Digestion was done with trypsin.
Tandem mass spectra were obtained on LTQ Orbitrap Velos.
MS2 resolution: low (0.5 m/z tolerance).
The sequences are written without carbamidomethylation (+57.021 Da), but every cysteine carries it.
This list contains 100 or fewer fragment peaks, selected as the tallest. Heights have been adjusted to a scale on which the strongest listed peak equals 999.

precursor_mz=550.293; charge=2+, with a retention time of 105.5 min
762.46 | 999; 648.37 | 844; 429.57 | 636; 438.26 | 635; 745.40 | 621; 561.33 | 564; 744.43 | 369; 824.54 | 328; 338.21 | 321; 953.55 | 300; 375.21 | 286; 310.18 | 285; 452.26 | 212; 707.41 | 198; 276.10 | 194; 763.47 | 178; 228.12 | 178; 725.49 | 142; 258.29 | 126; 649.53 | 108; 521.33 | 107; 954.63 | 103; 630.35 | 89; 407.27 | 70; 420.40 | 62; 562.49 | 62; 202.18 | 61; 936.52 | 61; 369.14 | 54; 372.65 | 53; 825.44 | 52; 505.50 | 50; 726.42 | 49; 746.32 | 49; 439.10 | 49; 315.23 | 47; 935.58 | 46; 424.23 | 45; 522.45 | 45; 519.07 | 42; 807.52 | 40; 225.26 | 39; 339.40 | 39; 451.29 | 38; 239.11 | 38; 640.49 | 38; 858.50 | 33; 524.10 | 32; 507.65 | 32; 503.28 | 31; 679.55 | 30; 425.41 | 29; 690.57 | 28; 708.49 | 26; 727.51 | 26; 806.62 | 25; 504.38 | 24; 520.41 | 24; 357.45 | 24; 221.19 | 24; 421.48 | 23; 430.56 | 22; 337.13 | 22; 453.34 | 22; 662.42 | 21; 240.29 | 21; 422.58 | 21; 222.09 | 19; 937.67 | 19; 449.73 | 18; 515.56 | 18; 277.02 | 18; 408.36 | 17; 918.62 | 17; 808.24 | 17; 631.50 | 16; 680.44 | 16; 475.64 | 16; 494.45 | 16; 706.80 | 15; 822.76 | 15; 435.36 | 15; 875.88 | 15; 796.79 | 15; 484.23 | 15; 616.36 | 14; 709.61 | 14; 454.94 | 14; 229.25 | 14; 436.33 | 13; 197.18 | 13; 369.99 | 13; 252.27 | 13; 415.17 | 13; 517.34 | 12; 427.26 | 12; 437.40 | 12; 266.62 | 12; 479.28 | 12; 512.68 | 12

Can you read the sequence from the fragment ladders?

For the precursor at m/z 550.293 in charge state 2+, the neutral mass is 1098.571 Da.

y ladder from the C-terminus, baseline water + proton = 19.018:
y2 276.10: +257.08 = a gap, perhaps A + W, or C(+57.02) + P, or E + K/Q, or R + T
y3 375.21: +99.11 = V
y4 561.33: +186.12 = W
y5 648.37: +87.04 = S
y6 762.46: +114.09 = N
What is left from the last y ion to MH+: 337.12 = an unresolved gap

Series: b; read from: N-terminus; start: a proton (1.007):
b2 225.26: +224.25 = a gap, perhaps H + S
b3 338.21: +112.95 = L/I
b4 452.26: +114.05 = N
b6 725.49: +273.23 = a gap, perhaps C(+57.02) + L/I, or S + W
b7 824.54: +99.05 = V
b8 953.55: +129.01 = E
Gap between the last b ion and the whole peptide (MH+, less water): 128.02 = K/Q

Reading, N- to C-terminus: <224.25>LNSWVE(K/Q) (unresolved stretches are given as masses). Mass does not tell L from I, so L stands for either.

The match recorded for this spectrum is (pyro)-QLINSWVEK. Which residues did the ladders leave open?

224.25 Da is (pyro)-QL, whose residues add up to 224.116.
Whole peptide: calculated 1098.571 Da, measured 1098.571.

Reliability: firm
Fragment annotation:
y6 762.46
y5 648.37
y7^2 438.26
y6-17 745.40
y4 561.33
b7 824.54
b3 338.21
b8 953.55
y3 375.21
a3 310.18
b4 452.26
b6-18 707.41
y2 276.10
y6 iso1 763.47
b6 725.49
y5 iso1 649.53
b5-18 521.33
b8 iso1 954.63
y5-18 630.35
y4 iso1 562.49
b8-17 936.52
b7 iso1 825.44
b6 iso1 726.42
y6-17 iso1 746.32
b8-18 935.58
b5-18 iso1 522.45
b7-17 807.52
b2 225.26
y7-17 858.50
b4 iso1 453.34
b8-17 iso1 937.67
y5-18 iso1 631.50